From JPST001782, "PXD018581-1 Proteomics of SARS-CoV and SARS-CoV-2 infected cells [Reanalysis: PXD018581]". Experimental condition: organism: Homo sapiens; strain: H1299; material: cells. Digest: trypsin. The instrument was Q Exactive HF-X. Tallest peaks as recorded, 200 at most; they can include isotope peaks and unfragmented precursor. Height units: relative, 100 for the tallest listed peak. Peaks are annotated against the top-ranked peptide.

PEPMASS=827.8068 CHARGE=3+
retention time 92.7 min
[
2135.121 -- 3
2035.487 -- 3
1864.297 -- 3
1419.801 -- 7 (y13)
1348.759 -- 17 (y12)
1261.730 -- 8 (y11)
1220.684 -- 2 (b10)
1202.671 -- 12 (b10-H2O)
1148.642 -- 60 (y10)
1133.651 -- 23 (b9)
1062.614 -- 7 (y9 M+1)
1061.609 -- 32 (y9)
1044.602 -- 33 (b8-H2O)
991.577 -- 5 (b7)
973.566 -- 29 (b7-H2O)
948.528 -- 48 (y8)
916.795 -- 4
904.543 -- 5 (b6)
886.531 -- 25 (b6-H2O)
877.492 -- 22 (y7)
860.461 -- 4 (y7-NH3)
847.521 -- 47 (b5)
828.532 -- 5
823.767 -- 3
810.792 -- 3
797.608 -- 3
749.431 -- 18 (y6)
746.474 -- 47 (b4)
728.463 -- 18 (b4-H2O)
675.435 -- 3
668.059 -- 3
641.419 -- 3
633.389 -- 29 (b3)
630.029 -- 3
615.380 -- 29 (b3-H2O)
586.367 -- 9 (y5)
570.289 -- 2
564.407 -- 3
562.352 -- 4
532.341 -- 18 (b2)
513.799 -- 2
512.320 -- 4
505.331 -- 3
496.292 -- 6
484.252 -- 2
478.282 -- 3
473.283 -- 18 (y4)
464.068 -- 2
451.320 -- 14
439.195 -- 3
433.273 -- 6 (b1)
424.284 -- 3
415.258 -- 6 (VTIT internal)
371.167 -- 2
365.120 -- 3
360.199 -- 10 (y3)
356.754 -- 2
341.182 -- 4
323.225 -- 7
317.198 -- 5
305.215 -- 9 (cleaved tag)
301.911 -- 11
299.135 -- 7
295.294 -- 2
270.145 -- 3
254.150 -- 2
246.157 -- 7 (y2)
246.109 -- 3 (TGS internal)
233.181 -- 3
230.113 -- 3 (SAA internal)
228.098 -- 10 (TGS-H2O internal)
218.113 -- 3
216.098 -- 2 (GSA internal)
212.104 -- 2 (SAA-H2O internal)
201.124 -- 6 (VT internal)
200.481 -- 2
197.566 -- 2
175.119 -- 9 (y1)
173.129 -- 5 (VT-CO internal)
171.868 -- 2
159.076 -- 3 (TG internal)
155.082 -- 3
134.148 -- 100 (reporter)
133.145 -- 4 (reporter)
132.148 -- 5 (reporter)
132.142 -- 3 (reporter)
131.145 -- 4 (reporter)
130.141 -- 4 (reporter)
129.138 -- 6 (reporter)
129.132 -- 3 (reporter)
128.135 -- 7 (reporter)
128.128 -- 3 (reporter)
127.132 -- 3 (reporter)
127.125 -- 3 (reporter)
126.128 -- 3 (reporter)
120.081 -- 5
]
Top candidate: (tmtpro)-QVTITGSAASISLAQYLINAR 99%
Mods: a TMTpro tag on the N-terminus
Monoisotopic mass: 2480.3923 Da
Precursor mass error: +2.5 ppm
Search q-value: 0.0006
Order not fixed by the main ion series: none